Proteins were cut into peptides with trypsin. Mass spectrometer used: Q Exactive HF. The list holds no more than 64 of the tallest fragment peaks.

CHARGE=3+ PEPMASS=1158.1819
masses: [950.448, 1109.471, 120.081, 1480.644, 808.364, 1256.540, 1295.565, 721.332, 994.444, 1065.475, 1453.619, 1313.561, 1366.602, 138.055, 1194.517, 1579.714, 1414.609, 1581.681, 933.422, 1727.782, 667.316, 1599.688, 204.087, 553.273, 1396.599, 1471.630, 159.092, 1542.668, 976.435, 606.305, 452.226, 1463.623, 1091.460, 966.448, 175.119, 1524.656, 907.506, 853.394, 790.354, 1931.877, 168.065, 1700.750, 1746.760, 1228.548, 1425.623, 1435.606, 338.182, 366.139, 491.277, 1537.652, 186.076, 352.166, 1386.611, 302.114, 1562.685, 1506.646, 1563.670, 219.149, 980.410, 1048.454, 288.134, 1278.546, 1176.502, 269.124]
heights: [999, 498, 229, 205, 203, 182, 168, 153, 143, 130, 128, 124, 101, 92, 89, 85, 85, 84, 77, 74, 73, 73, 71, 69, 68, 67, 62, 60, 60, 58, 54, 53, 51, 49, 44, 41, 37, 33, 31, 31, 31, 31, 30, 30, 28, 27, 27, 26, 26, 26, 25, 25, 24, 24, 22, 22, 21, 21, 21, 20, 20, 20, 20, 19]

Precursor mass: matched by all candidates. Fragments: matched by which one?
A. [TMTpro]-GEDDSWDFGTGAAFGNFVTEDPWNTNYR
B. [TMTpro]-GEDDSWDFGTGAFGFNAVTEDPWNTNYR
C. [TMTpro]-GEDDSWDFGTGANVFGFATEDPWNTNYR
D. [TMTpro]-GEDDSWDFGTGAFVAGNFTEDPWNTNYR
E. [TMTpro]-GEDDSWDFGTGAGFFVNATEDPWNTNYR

It's E: [TMTpro]-GEDDSWDFGTGAGFFVNATEDPWNTNYR.

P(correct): 0.99
Labelled peaks: 120.08 imm F; 159.09 imm W; 175.12 y(1)+; 302.11 internal WD; 338.18 y(2)+; 352.17 internal GFF; 452.23 y(3)+; 491.28 b(2)+; 553.27 y(4)+; 606.31 b(3)+; 667.32 y(5)+; 721.33 b(4)+; 790.35 y(13)++; 808.36 b(5)+; 853.39 y(6)+; 933.42 y(7)-NH3+; 950.45 y(7)+; 966.45 a(6)+; 976.44 b(6)-H2O+; 994.44 b(6)+; 1048.45 y(8)-NH3+; 1065.48 y(8)+; 1091.46 b(7)-H2O+; 1109.47 b(7)+; 1176.50 y(9)-H2O+; 1194.52 y(9)+; 1228.55 a(8)+; 1256.54 b(8)+; 1278.55 y(10)-NH3+; 1295.57 y(10)+; 1313.56 b(9)+; 1366.60 y(11)+; 1386.61 a(10)+; 1396.60 b(10)-H2O+; 1414.61 b(10)+; 1453.62 b(11)-H2O+; 1463.62 y(12)-NH3+; 1471.63 b(11)+; 1480.64 y(12)+; 1524.66 b(12)-H2O+; 1542.67 b(12)+; 1562.69 y(13)-NH3+; 1579.71 y(13)+; 1581.68 b(13)-H2O+; 1599.69 b(13)+; 1746.76 b(14)+